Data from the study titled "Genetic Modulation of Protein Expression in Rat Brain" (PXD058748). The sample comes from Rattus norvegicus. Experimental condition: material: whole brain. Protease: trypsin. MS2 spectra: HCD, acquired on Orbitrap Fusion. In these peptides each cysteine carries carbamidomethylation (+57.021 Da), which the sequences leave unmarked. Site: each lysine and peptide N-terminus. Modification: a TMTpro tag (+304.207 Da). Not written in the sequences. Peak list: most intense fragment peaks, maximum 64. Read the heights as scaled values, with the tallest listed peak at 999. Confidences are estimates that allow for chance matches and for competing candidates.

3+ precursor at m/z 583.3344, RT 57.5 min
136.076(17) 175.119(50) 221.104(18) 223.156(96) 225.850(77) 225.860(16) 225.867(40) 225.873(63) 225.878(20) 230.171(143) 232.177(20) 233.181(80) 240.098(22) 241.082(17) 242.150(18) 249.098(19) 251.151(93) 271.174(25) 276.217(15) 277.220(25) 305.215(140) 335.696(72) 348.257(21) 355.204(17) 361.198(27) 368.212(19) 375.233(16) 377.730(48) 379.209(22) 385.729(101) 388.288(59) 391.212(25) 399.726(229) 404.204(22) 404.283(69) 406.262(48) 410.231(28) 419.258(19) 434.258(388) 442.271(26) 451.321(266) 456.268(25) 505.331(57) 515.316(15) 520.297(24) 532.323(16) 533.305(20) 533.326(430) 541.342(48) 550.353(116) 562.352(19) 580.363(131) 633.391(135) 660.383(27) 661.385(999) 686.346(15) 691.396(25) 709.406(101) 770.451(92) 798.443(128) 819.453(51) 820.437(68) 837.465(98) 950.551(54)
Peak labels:
451.32 → y(1) +K
580.36 → y(2) +E
709.41 → y(3) +E
355.20 → y(3)^2
837.47 → y(4) +Q
950.55 → y(5) +L
434.26 → b(1) +E
533.33 → b(2) +V
661.39 → b(3) +Q
798.44 → b(4) +H
399.73 → b(4)^2
456.27 → b(5)^2 +L
520.30 → b(6)^2 +Q
562.35 → y(2)-18
691.40 → y(3)-18
819.45 → y(4)-18
820.44 → y(4)-17
410.23 → y(4)-18^2
515.32 → b(2)-18
391.21 → b(4)-17^2
406.26 → a(1)
505.33 → a(2)
633.39 → a(3)
770.45 → a(4)
223.16 → int HL-28
242.15 → int LQ
251.15 → int HL
379.21 → int QHL
305.22 → tag ion
Ranked matches:
  EVQHLQEEK 99%
PTMs: only the fixed ones | Formula: C64[13C]14H128N16[15N]4O24 | Calculated monoisotopic mass: 1746.9761 Da | Mass error: +3.0 ppm | Matched intensity: 73% | Bond coverage: 8 of 8 | Neutral mass: 1746.981 Da | Order taken from the database: none